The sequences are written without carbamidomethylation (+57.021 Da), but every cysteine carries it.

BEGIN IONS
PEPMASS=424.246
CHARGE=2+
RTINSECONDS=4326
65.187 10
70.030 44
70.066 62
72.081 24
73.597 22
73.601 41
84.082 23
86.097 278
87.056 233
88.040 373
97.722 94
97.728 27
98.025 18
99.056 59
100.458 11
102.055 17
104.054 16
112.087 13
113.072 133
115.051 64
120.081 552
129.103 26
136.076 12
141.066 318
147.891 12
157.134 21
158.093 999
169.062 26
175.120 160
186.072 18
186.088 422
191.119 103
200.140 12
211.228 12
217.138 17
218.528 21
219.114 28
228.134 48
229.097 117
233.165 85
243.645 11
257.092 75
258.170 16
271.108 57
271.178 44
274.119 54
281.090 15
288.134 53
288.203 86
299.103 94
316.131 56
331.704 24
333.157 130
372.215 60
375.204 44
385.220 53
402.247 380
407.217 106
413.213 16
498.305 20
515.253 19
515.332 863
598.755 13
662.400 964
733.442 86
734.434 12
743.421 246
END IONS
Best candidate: NAFLNIR (0.99)
Monoisotopic mass: 846.4712 Da
Share of listed intensity explained: 69%
From protein: ZP domain-containing protein (NEMVEDRAFT_v1g204835, A7S0C8)
Location: 218-224
Observed mass: 846.477 Da
Order taken from the database: none
Fragment matches: immonium L/I = 86.097 | a1 = 87.056 | immonium R-NH3 = 112.087 | immonium F = 120.081 | a2 = 158.093 | b2-NH3 = 169.062 | y1 = 175.120 | b2 = 186.088 | internal AF-CO = 191.119 | internal LN-CO = 200.140 | internal AF = 219.114 | internal LN = 228.134 | y4++ = 258.170 | y2-NH3 = 271.178 | y2 = 288.203 | b3-NH3 = 316.131 | y5++ = 331.704 | b3 = 333.157 | internal FLN = 375.204 | y3-NH3 = 385.220 | y3 = 402.247 | y4-NH3 = 498.305 | y4 = 515.332 | y5 = 662.400 | y6 = 733.442

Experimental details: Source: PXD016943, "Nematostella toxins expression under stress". The sample is from Nematostella vectensis. Sample details: material: whole polyps (3 females pooled); strain: North Carolina population; treatment: control (20 °C, normal conditions). The proteins underwent trypsin digestion. Run on Q Exactive, fragmented with HCD.